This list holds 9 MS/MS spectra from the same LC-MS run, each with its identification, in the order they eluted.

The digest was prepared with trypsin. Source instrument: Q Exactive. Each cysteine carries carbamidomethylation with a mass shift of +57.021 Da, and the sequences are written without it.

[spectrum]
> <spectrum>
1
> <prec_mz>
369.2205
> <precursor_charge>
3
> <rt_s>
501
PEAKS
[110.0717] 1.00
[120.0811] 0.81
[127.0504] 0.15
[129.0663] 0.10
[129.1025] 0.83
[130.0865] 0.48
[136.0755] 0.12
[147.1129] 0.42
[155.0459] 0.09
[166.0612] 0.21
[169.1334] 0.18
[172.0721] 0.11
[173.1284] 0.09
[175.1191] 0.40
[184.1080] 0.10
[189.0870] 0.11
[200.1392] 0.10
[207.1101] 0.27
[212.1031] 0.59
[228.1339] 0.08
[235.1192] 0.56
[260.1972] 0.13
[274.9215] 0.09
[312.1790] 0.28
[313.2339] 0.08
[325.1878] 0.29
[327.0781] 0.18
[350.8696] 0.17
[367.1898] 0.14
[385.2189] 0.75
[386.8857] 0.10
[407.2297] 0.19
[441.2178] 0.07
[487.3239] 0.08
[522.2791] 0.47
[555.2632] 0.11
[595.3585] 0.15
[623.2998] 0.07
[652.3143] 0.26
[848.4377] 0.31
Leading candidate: RLDHPNIIK
Estimated confidence: 0.99
Precursor error: -0.6 ppm
Backbone bonds with an ion: 6 of 8
Observed mass: 1104.640 Da
Explained peaks: 147.1129 y1 +K; 260.1972 y2 +I; 487.3239 y4 +NI; 385.2189 b3 +RLD; 522.2791 b4 +H; 367.1898 b6++ +PN; 129.1025 y1-H2O; 130.0865 y1-NH3; 184.1080 b3-H2O++; 325.1878 PNI internal; 110.0717 immonium H

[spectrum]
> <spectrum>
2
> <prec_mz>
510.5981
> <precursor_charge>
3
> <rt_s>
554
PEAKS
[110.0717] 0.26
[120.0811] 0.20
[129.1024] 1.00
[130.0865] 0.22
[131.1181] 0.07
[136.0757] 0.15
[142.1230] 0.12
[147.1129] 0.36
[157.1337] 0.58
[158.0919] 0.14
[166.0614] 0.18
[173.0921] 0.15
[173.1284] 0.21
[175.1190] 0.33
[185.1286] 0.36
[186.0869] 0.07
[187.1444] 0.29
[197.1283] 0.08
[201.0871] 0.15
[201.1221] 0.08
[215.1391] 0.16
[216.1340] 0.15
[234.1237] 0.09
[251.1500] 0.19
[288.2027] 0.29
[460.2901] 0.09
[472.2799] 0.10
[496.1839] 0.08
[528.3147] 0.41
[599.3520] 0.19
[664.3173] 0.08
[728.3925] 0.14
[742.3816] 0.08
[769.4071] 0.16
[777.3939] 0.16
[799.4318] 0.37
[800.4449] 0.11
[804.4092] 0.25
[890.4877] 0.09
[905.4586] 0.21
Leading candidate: LAESDSKAEAPGGGLK
Estimated confidence: 0.90
Precursor error: -0.5 ppm
Backbone bonds with an ion: 7 of 15
Observed mass: 1528.772 Da
Explained peaks: 147.1129 y1 +K; 216.1340 y5++; 528.3147 y6 +P; 599.3520 y7 +A; 728.3925 y8 +E; 799.4318 y9 +A; 185.1286 b2 +LA; 129.1024 y1-H2O; 130.0865 y1-NH3; 157.1337 a2

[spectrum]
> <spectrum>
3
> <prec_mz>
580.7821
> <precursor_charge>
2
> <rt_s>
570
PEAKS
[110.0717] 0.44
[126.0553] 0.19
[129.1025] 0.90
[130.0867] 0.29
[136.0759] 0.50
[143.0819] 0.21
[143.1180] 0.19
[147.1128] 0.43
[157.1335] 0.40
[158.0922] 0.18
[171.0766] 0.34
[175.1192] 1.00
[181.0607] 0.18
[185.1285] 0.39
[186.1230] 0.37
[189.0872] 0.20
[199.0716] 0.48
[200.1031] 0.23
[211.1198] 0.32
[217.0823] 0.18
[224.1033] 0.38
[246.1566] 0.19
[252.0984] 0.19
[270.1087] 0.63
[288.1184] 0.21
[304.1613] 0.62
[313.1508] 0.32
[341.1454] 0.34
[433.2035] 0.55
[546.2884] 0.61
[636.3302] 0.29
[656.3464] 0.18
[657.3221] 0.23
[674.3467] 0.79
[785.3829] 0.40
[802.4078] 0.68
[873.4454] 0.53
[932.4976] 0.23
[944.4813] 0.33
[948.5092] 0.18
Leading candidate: ESAAQQIEER
Estimated confidence: 0.99
Precursor error: +2.3 ppm
Backbone bonds with an ion: 8 of 9
Observed mass: 1159.550 Da
Explained peaks: 175.1192 y1 +R; 304.1613 y2 +E; 433.2035 y3 +E; 546.2884 y4 +I; 674.3467 y5 +Q; 802.4078 y6 +Q; 873.4454 y7 +A; 944.4813 y8 +A; 217.0823 b2 +ES; 288.1184 b3 +A; 158.0922 y1-NH3; 657.3221 y5-NH3; 785.3829 y6-NH3; 199.0716 b2-H2O; 270.1087 b3-H2O; 341.1454 b4-H2O; 189.0872 a2; 143.0819 AA internal; 200.1031 AQ internal

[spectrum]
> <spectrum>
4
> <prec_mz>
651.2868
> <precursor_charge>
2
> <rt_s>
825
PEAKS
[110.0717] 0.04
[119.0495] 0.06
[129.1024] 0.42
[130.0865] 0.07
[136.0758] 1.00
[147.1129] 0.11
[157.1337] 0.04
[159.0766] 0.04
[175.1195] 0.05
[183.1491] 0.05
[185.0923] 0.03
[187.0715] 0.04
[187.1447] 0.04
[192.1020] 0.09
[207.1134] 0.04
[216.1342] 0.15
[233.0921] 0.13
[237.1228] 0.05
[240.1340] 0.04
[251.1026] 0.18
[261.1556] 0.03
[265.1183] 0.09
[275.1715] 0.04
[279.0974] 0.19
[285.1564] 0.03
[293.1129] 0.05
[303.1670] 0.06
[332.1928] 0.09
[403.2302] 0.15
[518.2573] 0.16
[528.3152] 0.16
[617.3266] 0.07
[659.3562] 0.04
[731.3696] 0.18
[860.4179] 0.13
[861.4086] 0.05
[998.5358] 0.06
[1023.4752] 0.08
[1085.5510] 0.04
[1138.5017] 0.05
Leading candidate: YDYENVDAGGAK
Estimated confidence: 0.99
Precursor error: +1.4 ppm
Backbone bonds with an ion: 10 of 11
Observed mass: 1300.559 Da
Explained peaks: 147.1129 y1 +K; 275.1715 y3 +GA; 332.1928 y4 +G; 403.2302 y5 +A; 518.2573 y6 +D; 617.3266 y7 +V; 731.3696 y8 +N; 860.4179 y9 +E; 1023.4752 y10 +Y; 1138.5017 y11 +D; 279.0974 b2 +YD; 129.1024 y1-H2O; 130.0865 y1-NH3; 251.1026 a2; 159.0766 DA-CO internal; 187.0715 DA internal; 265.1183 YE-CO internal; 293.1129 YE internal; 136.0758 immonium Y

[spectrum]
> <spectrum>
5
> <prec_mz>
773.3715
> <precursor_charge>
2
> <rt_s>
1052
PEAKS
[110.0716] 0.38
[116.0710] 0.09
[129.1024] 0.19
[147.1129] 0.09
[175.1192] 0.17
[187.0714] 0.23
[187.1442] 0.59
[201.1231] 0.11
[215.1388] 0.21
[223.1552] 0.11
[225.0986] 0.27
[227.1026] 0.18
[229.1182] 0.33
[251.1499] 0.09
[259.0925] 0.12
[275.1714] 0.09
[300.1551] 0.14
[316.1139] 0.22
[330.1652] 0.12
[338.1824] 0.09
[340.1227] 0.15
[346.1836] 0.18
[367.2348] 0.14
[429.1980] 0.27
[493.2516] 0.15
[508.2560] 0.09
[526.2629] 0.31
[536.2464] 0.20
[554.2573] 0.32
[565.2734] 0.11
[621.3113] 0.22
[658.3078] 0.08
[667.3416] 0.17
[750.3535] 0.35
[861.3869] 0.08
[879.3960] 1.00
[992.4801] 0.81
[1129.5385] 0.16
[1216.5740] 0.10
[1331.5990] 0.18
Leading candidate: TLDSHIEEQFGGGR
Estimated confidence: 0.99
Precursor error: +4.2 ppm
Backbone bonds with an ion: 10 of 13
Observed mass: 1544.728 Da
Explained peaks: 175.1192 y1 +R; 346.1836 y4 +GGG; 493.2516 y5 +F; 621.3113 y6 +Q; 750.3535 y7 +E; 879.3960 y8 +E; 992.4801 y9 +I; 1129.5385 y10 +H; 565.2734 y10++; 1216.5740 y11 +S; 1331.5990 y12 +D; 215.1388 b2 +TL; 330.1652 b3 +D; 554.2573 b5 +SH; 667.3416 b6 +I; 861.3869 y8-H2O; 536.2464 b5-H2O; 187.1442 a2; 526.2629 a5; 201.1231 LD-CO internal; 223.1552 HI-CO internal; 225.0986 SH internal; 229.1182 LD internal; 251.1499 HI internal; 259.0925 EE internal; 338.1824 SHI internal; 340.1227 DSH internal; 110.0716 immonium H

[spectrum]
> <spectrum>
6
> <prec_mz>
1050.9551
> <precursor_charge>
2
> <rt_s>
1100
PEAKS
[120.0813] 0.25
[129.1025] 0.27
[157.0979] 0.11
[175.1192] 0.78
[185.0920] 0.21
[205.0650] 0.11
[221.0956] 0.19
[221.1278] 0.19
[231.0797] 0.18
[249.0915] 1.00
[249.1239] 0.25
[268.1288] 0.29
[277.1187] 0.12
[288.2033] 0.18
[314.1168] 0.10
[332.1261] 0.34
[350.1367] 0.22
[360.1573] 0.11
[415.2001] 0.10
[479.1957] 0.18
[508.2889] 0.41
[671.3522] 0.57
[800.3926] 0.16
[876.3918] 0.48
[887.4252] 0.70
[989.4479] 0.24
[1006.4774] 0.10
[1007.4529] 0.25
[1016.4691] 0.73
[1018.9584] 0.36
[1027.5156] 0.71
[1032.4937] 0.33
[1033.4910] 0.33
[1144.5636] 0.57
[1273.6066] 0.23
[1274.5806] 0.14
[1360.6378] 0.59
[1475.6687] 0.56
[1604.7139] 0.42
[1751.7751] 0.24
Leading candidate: M(ox)TTFEDSEKESEYGYIR
Estimated confidence: 0.99
Precursor error: -1.8 ppm
Backbone bonds with an ion: 14 of 16
Observed mass: 2099.896 Da
Explained peaks: 175.1192 y1 +R; 288.2033 y2 +I; 508.2889 y4 +GY; 671.3522 y5 +Y; 800.3926 y6 +E; 887.4252 y7 +S; 1016.4691 y8 +E; 1144.5636 y9 +K; 1273.6066 y10 +E; 1360.6378 y11 +S; 1475.6687 y12 +D; 1604.7139 y13 +E; 1751.7751 y14 +F; 876.3918 y14++; 249.0915 b2 +M(ox)T; 350.1367 b3 +T; 185.0920 b2-CH4SO; 231.0797 b2-H2O; 332.1261 b3-H2O; 479.1957 b4-H2O; 221.0956 a2; 1018.9584 parent-CH4SO++; 221.1278 TF-CO internal; 249.1239 TF internal; 277.1187 FE internal; 120.0813 immonium F

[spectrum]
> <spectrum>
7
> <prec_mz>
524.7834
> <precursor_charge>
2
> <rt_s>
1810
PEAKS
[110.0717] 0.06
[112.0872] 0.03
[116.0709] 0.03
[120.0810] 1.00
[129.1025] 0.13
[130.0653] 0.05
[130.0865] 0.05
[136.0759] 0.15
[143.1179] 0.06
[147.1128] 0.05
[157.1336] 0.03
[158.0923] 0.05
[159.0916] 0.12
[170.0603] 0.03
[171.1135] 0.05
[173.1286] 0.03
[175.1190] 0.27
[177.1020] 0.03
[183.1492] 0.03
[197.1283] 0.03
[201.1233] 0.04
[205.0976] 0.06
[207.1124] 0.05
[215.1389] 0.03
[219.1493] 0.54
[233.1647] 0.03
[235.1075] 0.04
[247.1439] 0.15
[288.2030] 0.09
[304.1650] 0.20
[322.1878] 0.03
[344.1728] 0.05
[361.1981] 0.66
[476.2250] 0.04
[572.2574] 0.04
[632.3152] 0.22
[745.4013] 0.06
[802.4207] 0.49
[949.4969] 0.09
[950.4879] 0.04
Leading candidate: VFGLGVDWR
Estimated confidence: 0.99
Precursor error: +2.0 ppm
Backbone bonds with an ion: 7 of 8
Observed mass: 1047.552 Da
Explained peaks: 175.1190 y1 +R; 361.1981 y2 +W; 476.2250 y3 +D; 632.3152 y5 +GV; 745.4013 y6 +L; 802.4207 y7 +G; 949.4969 y8 +F; 247.1439 b2 +VF; 304.1650 b3 +G; 158.0923 y1-NH3; 344.1728 y2-NH3; 219.1493 a2; 143.1179 GL-CO internal; 171.1135 GL internal; 177.1020 FG-CO internal; 205.0976 FG internal; 112.0872 immonium R-NH3; 120.0810 immonium F; 159.0916 immonium W

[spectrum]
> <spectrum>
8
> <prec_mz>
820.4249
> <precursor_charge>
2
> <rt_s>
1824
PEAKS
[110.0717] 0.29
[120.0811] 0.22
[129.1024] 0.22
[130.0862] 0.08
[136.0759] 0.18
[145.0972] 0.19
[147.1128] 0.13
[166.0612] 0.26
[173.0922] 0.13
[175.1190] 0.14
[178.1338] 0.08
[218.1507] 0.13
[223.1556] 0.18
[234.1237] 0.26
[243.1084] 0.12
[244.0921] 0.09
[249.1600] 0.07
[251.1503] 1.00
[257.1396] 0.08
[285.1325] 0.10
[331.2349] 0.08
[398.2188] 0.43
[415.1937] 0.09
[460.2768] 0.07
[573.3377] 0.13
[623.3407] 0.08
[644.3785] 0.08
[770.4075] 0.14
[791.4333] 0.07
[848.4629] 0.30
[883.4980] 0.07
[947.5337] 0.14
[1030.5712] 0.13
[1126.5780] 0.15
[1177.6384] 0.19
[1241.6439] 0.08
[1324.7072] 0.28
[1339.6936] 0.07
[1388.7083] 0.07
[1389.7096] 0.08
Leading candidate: TAQNVNELFYEIAK
Estimated confidence: 0.90
Precursor error: +6.0 ppm
Backbone bonds with an ion: 11 of 13
Observed mass: 1638.835 Da
Explained peaks: 147.1128 y1 +K; 218.1507 y2 +A; 331.2349 y3 +I; 460.2768 y4 +E; 623.3407 y5 +Y; 770.4075 y6 +F; 883.4980 y7 +L; 1126.5780 y9 +NE; 1339.6936 y11 +NV; 173.0922 b2 +TA; 415.1937 b4 +QN; 129.1024 y1-H2O; 130.0862 y1-NH3; 145.0972 a2; 120.0811 immonium F; 136.0759 immonium Y

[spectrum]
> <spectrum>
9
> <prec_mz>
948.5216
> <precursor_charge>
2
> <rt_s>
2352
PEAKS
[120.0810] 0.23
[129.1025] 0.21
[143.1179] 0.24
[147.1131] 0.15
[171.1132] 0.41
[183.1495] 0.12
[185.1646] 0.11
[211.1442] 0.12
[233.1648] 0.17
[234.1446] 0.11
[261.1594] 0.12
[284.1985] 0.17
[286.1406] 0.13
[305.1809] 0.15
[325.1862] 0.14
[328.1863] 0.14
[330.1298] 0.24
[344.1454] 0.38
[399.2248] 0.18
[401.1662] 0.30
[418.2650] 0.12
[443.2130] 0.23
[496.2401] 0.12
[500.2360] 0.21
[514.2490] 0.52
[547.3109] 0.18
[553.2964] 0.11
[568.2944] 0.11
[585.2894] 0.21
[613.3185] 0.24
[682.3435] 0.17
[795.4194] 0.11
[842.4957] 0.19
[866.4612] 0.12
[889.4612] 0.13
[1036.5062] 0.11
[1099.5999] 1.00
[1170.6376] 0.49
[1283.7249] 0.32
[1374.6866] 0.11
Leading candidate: AVIDDVLAPLNLDEIASK
Estimated confidence: 0.99
Precursor error: +1.8 ppm
Backbone bonds with an ion: 13 of 17
Observed mass: 1895.029 Da
Explained peaks: 147.1131 y1 +K; 234.1446 y2 +S; 305.1809 y3 +A; 418.2650 y4 +I; 547.3109 y5 +E; 889.4612 y8 +NLD; 1099.5999 y10 +PL; 1170.6376 y11 +A; 1283.7249 y12 +L; 171.1132 b2 +AV; 284.1985 b3 +I; 399.2248 b4 +D; 514.2490 b5 +D; 613.3185 b6 +V; 129.1025 y1-H2O; 496.2401 b5-H2O; 143.1179 a2; 183.1495 PL-CO internal; 211.1442 PL internal; 325.1862 PLN internal; 328.1863 VID internal; 330.1298 DDV internal; 344.1454 IDD internal; 443.2130 VIDD internal; 553.2964 PLNLD internal; 682.3435 PLNLDE internal